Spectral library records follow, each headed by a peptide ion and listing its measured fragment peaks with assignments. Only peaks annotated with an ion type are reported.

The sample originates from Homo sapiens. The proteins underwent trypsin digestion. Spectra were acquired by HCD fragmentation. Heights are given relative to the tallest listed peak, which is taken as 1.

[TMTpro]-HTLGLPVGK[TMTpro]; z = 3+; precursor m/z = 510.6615
110.0714:0.27 <immonium H>
169.1335:0.57 <internal PV-CO>
197.1285:0.13 <internal PV>
221.6411:0.15 <b1++>
254.1495:0.02 <internal PVG>
263.1600:0.17 <b2-H2O++>
272.1646:0.32 <b2++>
305.2159:0.12 <intact tag>
319.7018:0.08 <b3-H2O++>
328.7075:0.07 <b3++>
348.2127:0.11 <b4-H2O++>
352.7360:0.13 <y4++>
357.2179:0.54 <b4++>
413.7598:0.04 <b5++>
414.2835:0.07 <a1>
442.2750:0.35 <b1>
451.3215:0.19 <y1>
508.3427:1.00 <y2>
515.3254:0.02 <a2>
525.3121:0.08 <b2-H2O>
543.3225:0.22 <b2>
607.4106:0.42 <y3>
628.4115:0.04 <a3>
638.3963:0.04 <b3-H2O>
656.4055:0.10 <b3>
695.4147:0.04 <b4-H2O>
704.4637:0.44 <y4>
713.4274:0.51 <b4>
798.5164:0.13 <a5>
826.5110:0.15 <b5>
Estimated probability: 99%

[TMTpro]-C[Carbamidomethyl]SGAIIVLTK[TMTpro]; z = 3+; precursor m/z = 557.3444
185.1648:0.09 <internal IV-CO>
213.1598:0.05 <internal IV>
305.2153:0.10 <intact tag>
451.3213:0.44 <y1>
465.2457:0.04 <b1>
552.3687:0.50 <y2>
609.2993:0.20 <b3>
647.4435:0.03 <y3-H2O>
652.3420:0.12 <a4>
665.4529:0.26 <y3>
680.3367:1.00 <b4>
746.5101:0.03 <y4-H2O>
764.5213:0.10 <y4>
765.4250:0.10 <a5>
793.4205:0.93 <b5>
906.5049:0.24 <b6>
1005.5746:0.05 <b7>
Estimated probability: 99%